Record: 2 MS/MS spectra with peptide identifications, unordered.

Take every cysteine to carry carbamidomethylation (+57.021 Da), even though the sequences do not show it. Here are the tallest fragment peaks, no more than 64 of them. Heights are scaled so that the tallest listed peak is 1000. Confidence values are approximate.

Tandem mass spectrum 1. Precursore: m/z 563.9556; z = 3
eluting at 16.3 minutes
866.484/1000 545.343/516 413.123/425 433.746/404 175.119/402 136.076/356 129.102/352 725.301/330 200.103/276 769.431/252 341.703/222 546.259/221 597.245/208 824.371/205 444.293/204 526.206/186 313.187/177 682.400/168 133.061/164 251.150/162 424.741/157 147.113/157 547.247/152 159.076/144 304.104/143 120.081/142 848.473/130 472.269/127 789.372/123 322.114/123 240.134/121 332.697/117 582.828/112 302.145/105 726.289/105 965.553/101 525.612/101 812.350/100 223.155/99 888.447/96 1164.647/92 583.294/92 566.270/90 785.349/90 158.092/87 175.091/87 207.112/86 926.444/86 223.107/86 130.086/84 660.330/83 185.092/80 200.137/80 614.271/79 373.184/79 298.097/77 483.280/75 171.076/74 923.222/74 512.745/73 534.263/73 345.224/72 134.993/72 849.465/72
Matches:
* DCHLAQVPSHTVVAR (confidence 99%)
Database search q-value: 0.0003
Fragment annotation: {"175.119": "y1", "345.224": "y3", "444.293": "y4", "545.343": "y5", "682.400": "y6", "341.703": "y6²⁺", "769.431": "y7", "866.484": "y8", "433.746": "y8²⁺", "965.553": "y9", "483.280": "y9²⁺", "1164.647": "y11", "582.828": "y11²⁺", "472.269": "y13³⁺", "525.612": "y14³⁺", "413.123": "b3", "526.206": "b4", "597.245": "b5", "725.301": "b6", "824.371": "b7", "158.092": "y1-NH3", "332.697": "y6-H2O²⁺", "848.473": "y8-H2O", "849.465": "y8-NH3", "424.741": "y8-H2O²⁺", "185.092": "int PS", "200.103": "int AQ", "223.155": "int HL-CO", "251.150": "int HL", "298.097": "int CH", "313.187": "int LAQ"}

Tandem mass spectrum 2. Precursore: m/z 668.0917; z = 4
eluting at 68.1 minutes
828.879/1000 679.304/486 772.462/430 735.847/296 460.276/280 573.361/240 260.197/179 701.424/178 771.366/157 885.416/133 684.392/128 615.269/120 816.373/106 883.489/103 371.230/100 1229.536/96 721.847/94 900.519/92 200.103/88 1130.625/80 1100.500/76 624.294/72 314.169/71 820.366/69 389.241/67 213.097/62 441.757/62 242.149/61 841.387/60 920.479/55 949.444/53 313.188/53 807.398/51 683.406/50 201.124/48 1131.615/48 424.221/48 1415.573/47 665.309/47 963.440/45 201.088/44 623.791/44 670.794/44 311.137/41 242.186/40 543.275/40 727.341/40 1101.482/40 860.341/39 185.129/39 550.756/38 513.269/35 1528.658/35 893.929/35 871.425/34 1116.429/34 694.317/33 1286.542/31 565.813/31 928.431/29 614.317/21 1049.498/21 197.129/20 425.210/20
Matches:
* KLEGDASDFHEQIADLQAQIAELK (confidence 99%)
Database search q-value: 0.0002
Fragment annotation: {"260.197": "y2", "389.241": "y3", "460.276": "y4", "573.361": "y5", "701.424": "y6", "772.462": "y7", "900.519": "y8", "242.186": "b2", "371.230": "b3", "543.275": "b5", "614.317": "b6", "816.373": "b8", "963.440": "b9", "1100.500": "b10", "550.756": "b10²⁺", "1229.536": "b11", "615.269": "b11²⁺", "679.304": "b12²⁺", "735.847": "b13²⁺", "771.366": "b14²⁺", "828.879": "b15²⁺", "885.416": "b16²⁺", "949.444": "b17²⁺", "683.406": "y6-H2O", "684.392": "y6-NH3", "883.489": "y8-NH3", "441.757": "y8-H2O²⁺", "670.794": "b12-NH3²⁺", "727.341": "b13-NH3²⁺", "820.366": "b15-NH3²⁺", "185.129": "int IA", "200.103": "int QA", "201.088": "int AE", "242.149": "int QI", "313.188": "int QIA", "314.169": "int IAE"}

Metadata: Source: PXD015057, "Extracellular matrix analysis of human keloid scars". The sample comes from Homo sapiens. Enzyme used for proteolysis: trypsin. Instrument = Q Exactive.